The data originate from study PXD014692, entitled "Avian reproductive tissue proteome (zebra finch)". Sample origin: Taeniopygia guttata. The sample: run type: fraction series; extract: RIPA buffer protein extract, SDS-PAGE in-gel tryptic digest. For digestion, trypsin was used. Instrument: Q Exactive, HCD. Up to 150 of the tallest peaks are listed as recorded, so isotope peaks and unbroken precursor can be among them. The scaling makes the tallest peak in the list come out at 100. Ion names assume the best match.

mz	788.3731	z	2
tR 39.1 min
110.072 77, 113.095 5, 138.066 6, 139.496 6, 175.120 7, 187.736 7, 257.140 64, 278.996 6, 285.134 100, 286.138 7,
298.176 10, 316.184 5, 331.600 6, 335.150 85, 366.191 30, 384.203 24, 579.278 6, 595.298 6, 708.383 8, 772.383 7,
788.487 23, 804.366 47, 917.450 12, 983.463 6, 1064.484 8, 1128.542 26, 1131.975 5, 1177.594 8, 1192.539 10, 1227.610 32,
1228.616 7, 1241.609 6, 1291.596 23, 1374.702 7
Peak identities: 175.120 -> y1; 335.150 -> y2; 804.366 -> y6; 917.450 -> y7; 1064.484 -> y8; 1192.539 -> y9; 1291.596 -> y10; 285.134 -> b2; 384.203 -> b3; 772.383 -> b6; 1241.609 -> b10; 1128.542 -> y9-CH4SO; 1227.610 -> y10-CH4SO; 366.191 -> b3-H2O; 595.298 -> b5-CH4SO; 708.383 -> b6-CH4SO; 1177.594 -> b10-CH4SO; 257.140 -> a2; 110.072 -> Imm-H; 286.138 -> b2 M+1; 1228.616 -> y10-CH4SO M+1
What it could be:
  HFVQM[Oxidation]LPEKDC[Carbamidomethyl]R [0.99]
Formula: C67H106N20O20S2 | Calculated mass: 1574.7334 Da | Error: -1.1 ppm | Intensity explained: 86% | Cleavages seen: 7 of 11 | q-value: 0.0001 | From protein: Destrin, actin depolymerizing factor (DSTN, B5G1W5) | Protein's organism: Taeniopygia guttata